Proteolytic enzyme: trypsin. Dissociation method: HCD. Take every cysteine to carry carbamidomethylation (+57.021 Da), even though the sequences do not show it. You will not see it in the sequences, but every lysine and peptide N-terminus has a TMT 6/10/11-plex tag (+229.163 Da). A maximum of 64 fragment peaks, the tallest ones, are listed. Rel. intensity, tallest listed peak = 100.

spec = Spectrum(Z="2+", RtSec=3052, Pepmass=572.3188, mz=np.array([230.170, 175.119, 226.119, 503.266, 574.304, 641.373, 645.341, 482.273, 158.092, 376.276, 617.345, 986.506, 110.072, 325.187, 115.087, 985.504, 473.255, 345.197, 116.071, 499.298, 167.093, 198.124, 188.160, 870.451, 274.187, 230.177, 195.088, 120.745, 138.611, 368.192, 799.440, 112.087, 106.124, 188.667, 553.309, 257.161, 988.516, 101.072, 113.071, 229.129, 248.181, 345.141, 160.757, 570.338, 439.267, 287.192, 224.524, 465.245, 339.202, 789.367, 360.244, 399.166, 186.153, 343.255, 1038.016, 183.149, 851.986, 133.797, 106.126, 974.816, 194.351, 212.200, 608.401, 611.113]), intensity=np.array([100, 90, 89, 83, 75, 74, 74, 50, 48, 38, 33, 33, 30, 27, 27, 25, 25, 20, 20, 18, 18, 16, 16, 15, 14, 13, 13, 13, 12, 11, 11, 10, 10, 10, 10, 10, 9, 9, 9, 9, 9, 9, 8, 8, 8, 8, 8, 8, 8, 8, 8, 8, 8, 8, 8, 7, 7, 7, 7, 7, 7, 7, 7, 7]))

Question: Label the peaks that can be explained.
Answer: y1+ +R 175.119, y2+ +V 274.187, y4+ +PQ 499.298, y5+ +A 570.338, y6+ +A 641.373, b1+ +G 287.192, b3+ +TD 503.266, b4+ +A 574.304, b5+ +A 645.341, b7+ +PQ 870.451, y1-NH3+ 158.092, y2-NH3+ 257.161, y4-NH3+ 482.273, y5-NH3+ 553.309, a2+ 360.244, a5+ 617.345, int(PQ-CO) 198.124, int(PQ) 226.119, int(PQV) 325.187, int(AAPQ) 368.192, imm. Q 101.072, imm. R-NH3 112.087, cleaved tag 230.170

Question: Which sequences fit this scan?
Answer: GTDAAPQVR
Certainty: 0.99

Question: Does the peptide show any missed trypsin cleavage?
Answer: Zero.

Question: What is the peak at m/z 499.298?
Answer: Ion: y4+. m/z: 499.298. Corresponds to the last 4 residues (PQVR), charge 1+.